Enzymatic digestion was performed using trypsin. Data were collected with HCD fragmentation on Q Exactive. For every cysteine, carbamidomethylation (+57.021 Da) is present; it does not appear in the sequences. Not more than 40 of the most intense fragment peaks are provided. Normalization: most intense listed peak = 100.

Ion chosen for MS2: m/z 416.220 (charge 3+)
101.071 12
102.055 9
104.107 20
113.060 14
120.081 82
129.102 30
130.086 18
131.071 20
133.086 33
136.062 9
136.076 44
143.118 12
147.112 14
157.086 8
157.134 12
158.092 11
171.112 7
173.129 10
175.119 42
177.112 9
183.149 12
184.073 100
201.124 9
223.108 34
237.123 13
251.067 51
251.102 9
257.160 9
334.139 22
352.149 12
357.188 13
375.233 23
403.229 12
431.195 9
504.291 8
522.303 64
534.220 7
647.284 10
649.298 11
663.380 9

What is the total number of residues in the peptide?
Peptide length = 10 residues.

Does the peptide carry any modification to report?
Negative.

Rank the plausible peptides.
SYTYPIFTVR
Certainty: almost certain, 99%

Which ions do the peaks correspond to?
y1 175.12
y3 375.23
y4 522.30
b2 251.10
b3 352.15
y1-NH3 158.09
y2-NH3 257.16
y4-H2O 504.29
b3-H2O 334.14
a2 223.11
internal-TV-CO 173.13
internal-TV 201.12
imm. F 120.08
imm. Y 136.08

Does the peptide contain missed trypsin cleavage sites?
The peptide contains none.